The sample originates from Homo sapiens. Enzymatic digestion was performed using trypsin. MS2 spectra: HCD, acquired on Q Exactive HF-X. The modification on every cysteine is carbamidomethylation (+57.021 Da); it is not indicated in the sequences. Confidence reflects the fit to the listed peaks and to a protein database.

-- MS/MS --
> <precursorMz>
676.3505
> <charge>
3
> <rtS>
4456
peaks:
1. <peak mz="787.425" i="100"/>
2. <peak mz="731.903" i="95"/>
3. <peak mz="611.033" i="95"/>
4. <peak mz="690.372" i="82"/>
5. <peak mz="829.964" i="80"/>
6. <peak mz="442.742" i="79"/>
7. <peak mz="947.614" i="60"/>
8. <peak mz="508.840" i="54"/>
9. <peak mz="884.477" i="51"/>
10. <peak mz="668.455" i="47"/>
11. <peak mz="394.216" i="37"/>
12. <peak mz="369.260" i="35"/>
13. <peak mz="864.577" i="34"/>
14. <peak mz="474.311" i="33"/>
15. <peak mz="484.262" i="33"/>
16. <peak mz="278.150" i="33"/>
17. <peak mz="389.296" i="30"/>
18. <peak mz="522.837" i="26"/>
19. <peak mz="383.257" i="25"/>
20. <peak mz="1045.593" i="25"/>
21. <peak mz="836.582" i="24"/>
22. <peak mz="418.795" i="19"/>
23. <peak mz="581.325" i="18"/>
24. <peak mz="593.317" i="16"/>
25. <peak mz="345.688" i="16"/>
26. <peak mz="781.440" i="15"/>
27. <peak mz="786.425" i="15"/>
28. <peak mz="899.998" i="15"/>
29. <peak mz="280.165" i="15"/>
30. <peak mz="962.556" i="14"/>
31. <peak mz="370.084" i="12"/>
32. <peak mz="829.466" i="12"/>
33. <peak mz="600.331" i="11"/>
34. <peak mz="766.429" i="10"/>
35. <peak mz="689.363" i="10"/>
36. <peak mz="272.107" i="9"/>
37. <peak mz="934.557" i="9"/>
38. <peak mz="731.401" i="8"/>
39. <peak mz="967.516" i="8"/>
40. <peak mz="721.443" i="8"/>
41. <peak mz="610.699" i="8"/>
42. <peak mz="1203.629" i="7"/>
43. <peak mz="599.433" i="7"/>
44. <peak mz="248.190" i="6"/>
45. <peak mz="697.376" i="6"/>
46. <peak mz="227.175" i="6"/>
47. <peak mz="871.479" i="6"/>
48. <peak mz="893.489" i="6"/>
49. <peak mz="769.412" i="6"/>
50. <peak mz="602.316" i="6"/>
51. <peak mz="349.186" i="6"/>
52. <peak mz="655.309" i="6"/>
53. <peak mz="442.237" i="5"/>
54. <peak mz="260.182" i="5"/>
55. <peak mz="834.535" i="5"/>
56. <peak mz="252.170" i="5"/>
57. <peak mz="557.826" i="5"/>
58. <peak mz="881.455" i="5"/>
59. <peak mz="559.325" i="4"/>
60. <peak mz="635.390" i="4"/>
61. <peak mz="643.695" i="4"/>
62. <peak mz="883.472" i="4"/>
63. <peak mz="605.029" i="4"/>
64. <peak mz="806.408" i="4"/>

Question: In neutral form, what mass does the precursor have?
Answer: It comes to 2026.030 Da, via (m/z − 1.00728) × 3.

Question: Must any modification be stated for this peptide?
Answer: Yes - a heavy SILAC label on R3, phosphorylation on S6, phosphorylation on T9 and a SILAC label on K18.

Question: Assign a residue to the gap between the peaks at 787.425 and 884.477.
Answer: With a residue mass of 97.053, proline (P) matches the gap of 97.052.

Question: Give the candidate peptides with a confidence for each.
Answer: {"LLR[Label:13C(6)]PLS[Phospho]PVT[Phospho]PPPPNSGSK[Label:2H(4)]": "firm, 99%"}

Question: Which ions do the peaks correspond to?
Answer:
b2	227.175
internal R[Label:13C(6)]P	260.182
y7^2	345.688
b7-98^2	383.257
b3	389.296
y8^2	394.216
y9^2	442.742
y10-98^2	484.262
y6	593.317
b5	599.433
p-98^3	643.695
b6-98	668.455
y7	690.372
b6	766.429
y8-18	769.412
y8	787.425
b8-98	864.577
y9	884.477
a8	934.557
b8	962.556
y10-98	967.516
b9-98	1045.593

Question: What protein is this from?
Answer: Histone-lysine N-methyltransferase SETD5 (SETD5, Q9C0A6), residues 847 to 864.

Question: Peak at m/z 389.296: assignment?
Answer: The signal at m/z 389.296 is annotated b3: the first 3 residues (LLR), charge 1+.

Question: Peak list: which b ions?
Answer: b2, b3, b5, b6 and b8.

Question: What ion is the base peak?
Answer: You are looking at y8 at m/z 787.425, which corresponds to the last 8 residues (PPPNSGSK), charge 1+.